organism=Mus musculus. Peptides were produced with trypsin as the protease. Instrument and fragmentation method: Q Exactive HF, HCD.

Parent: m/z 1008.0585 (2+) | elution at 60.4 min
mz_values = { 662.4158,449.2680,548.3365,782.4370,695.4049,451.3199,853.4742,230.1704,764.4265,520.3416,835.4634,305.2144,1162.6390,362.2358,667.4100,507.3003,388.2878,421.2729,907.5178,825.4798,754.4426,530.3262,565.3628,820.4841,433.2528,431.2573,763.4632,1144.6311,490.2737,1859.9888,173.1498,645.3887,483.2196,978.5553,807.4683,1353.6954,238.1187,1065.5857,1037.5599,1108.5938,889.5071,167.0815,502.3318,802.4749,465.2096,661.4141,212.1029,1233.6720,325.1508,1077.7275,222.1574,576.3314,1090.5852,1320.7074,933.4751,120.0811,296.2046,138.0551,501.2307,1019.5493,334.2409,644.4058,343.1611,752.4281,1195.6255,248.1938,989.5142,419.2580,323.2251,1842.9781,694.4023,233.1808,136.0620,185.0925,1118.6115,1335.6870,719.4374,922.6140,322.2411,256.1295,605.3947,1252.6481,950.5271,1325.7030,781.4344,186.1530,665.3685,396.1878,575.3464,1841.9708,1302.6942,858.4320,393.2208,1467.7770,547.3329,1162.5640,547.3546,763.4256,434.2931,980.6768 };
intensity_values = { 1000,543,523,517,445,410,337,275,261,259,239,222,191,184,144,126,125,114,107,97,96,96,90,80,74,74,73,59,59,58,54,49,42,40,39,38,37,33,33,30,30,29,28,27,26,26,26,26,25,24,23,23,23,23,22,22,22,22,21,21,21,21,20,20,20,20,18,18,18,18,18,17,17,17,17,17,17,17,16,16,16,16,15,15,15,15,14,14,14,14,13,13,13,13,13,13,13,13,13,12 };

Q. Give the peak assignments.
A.
451.3199 → y1 +K(tmtpro)
565.3628 → y2 +N
662.4158 → y3 +P
763.4632 → y4 +T
820.4841 → y5 +G
907.5178 → y6 +S
978.5553 → y7 +A
1065.5857 → y8 +S
1162.6390 → y9 +P
1233.6720 → y10 +A
1320.7074 → y11 +S
1467.7770 → y12 +F
362.2358 → b1 +(tmtpro)-G
449.2680 → b2 +S
548.3365 → b3 +V
695.4049 → b4 +F
782.4370 → b5 +S
853.4742 → b6 +A
950.5271 → b7 +P
1037.5599 → b8 +S
1108.5938 → b9 +A
1195.6255 → b10 +S
1252.6481 → b11 +G
1353.6954 → b12 +T
434.2931 → y1-NH3
547.3546 → y2-H2O
644.4058 → y3-H2O
645.3887 → y3-NH3
802.4749 → y5-H2O
889.5071 → y6-H2O
1144.6311 → y9-H2O
1302.6942 → y11-H2O
431.2573 → b2-H2O
530.3262 → b3-H2O
764.4265 → b5-H2O
835.4634 → b6-H2O
1019.5493 → b8-H2O
1090.5852 → b9-H2O
1335.6870 → b12-H2O
334.2409 → a1
421.2729 → a2
520.3416 → a3
667.4100 → a4
754.4426 → a5
825.4798 → a6
1325.7030 → a12
167.0815 → int. PS-H2O
185.0925 → int. PS
212.1029 → int. PN
238.1187 → int. SAP-H2O
256.1295 → int. SAP
343.1611 → int. SAPS
501.2307 → int. PSASGT
120.0811 → imm F
305.2144 → whole tag

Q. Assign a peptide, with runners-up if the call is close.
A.
1) (tmtpro)-GSVFSAPSASGTPNK(tmtpro) - 0.99

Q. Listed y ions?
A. y1, y2, y3, y4, y5, y6, y7, y8, y9, y10, y11 and y12.

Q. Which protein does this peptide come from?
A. Caldesmon 1 (Cald1, E9QA15), residues 694 to 708.